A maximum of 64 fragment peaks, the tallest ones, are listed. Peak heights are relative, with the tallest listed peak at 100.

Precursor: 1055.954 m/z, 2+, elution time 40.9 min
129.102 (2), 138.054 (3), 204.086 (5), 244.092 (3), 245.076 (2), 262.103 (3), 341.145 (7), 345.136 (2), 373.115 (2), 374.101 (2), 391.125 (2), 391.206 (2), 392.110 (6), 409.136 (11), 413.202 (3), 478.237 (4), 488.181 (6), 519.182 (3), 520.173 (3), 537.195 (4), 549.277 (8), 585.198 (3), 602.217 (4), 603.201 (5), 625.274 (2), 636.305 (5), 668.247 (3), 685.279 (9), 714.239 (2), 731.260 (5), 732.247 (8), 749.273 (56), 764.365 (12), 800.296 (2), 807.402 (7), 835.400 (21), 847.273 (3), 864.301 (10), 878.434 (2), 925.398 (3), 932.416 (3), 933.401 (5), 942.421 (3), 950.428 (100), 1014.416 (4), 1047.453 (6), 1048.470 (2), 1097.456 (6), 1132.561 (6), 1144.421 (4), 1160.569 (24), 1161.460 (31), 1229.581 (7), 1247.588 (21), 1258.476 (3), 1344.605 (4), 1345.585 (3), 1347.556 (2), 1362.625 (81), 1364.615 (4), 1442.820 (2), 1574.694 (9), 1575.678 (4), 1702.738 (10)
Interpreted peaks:
* 244.092 = y_2-18
* 245.076 = y_2-17
* 262.103 = y_2
* 341.145 = internal PDQ
* 345.136 = y_3-64
* 391.125 = y_3-18
* 391.206 = b_3
* 392.110 = y_3-17
* 409.136 = y_3
* 413.202 = internal DPLS
* 478.237 = b_4
* 488.181 = internal PDQM[Oxidation]
* 519.182 = y_4-18
* 520.173 = y_4-17
* 537.195 = y_4
* 549.277 = b_5
* 602.217 = internal PDQM[Oxidation]N
* 636.305 = b_6
* 685.279 = y_6-64
* 731.260 = y_6-18
* 732.247 = y_6-17
* 749.273 = y_6
* 764.365 = b_7
* 800.296 = y_7-64
* 807.402 = a_8
* 835.400 = b_8
* 847.273 = y_7-17
* 864.301 = y_7
* 925.398 = b_17(2+)
* 932.416 = b_9-18
* 933.401 = b_9-17
* 950.428 = b_9
* 1132.561 = a_11
* 1160.569 = b_11
* 1161.460 = y_10
* 1229.581 = b_12-18
* 1247.588 = b_12
* 1258.476 = y_11-18
* 1344.605 = b_13-18
* 1345.585 = b_13-17
* 1362.625 = b_13
* 1574.694 = b_15
* 1702.738 = b_16
Candidate: RSFSASQADPLSDPDQM[Oxidation]NE
P(correct): 99%
Elemental formula: C85H131N25O36S | Calculated mass: 2109.8909 Da | Share of listed intensity explained: 88% | Backbone bonds with an ion: 13 of 18 | Species: Homo sapiens | Order taken from the database: R1-F3, P10-L11, P14-D15, N18-E19

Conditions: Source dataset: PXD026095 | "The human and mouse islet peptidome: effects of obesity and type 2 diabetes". The study's record names Homo sapiens and Mus musculus. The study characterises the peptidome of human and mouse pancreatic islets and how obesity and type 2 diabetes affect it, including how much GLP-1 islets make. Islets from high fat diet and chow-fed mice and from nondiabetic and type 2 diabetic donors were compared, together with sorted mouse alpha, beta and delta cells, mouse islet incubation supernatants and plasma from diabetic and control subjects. The peptides under study were measured in the absence of a protease digestion step. The instrument used was Q Exactive.